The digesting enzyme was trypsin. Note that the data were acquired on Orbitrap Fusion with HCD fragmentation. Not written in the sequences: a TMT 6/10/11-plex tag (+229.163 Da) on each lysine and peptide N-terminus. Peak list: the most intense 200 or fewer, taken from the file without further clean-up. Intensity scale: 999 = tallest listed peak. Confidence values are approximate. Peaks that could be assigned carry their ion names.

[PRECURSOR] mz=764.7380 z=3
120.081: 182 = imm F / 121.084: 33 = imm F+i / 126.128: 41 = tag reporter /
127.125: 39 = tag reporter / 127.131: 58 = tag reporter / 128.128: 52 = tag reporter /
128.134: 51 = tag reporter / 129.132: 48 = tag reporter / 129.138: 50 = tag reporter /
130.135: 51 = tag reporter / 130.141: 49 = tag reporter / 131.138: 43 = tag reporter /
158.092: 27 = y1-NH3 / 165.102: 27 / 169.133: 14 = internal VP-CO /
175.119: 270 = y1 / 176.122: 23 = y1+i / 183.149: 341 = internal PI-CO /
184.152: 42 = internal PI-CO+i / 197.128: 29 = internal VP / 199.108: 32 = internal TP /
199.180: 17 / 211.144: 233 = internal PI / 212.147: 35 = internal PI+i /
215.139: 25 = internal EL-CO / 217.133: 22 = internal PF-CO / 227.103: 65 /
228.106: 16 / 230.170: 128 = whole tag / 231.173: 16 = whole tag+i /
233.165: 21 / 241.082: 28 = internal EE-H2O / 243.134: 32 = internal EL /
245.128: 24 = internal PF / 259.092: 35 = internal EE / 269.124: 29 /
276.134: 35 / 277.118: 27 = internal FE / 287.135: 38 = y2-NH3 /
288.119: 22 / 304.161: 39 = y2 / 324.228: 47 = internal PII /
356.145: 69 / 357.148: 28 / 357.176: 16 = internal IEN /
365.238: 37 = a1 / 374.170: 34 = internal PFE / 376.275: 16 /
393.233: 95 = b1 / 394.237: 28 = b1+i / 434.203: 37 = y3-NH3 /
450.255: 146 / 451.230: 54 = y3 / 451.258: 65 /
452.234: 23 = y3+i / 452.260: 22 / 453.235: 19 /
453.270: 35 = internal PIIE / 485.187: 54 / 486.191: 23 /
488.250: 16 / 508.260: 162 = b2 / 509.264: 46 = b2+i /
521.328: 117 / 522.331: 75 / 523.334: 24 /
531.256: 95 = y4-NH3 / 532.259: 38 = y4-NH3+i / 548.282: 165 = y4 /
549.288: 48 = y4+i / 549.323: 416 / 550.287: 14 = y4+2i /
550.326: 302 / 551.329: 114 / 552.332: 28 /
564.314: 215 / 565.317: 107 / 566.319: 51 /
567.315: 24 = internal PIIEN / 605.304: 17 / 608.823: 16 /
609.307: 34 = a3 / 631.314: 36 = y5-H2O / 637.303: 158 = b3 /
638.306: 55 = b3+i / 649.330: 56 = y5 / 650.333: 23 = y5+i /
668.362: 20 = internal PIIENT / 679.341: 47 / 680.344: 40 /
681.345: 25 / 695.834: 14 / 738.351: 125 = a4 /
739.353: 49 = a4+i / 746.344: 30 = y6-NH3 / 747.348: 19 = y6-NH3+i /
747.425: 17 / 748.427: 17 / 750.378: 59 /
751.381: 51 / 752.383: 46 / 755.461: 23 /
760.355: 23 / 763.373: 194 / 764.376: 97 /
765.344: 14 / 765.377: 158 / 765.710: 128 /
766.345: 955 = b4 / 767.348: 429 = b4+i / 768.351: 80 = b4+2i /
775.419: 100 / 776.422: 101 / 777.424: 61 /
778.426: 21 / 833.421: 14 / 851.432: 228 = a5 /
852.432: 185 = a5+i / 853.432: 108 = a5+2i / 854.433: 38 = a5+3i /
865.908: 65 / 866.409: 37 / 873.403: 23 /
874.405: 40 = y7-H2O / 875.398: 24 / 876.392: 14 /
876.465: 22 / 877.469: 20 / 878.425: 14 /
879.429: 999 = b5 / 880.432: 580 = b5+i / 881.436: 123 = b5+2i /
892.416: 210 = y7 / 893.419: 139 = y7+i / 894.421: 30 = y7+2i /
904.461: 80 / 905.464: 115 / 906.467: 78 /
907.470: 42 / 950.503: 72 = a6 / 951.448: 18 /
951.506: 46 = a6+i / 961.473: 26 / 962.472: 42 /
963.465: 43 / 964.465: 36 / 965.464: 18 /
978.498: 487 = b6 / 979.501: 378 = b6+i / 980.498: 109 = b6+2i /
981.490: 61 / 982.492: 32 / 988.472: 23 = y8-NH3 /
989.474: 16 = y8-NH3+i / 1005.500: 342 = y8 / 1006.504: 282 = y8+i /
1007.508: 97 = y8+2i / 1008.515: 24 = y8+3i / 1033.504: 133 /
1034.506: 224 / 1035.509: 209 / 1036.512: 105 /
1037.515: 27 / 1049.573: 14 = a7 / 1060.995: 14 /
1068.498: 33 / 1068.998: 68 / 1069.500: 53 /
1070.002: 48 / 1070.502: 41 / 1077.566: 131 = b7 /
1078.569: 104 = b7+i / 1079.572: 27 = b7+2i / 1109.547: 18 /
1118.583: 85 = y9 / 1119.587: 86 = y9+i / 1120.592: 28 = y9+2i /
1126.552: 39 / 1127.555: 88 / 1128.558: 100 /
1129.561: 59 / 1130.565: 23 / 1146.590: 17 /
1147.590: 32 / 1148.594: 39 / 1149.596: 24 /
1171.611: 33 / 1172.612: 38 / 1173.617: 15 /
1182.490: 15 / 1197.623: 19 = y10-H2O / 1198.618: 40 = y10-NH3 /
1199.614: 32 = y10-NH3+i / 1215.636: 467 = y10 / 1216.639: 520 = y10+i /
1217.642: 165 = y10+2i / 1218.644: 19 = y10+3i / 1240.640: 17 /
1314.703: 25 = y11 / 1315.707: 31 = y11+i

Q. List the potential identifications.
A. YDEELVVPIIENTPFER [confident]

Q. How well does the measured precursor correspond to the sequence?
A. By calculation the m/z is 764.7369, which means an error of +1.5 ppm.

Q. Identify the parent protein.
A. Probable methylthioribulose-1-phosphate dehydratase (CG11134, Q9VY93), residues 145 to 161.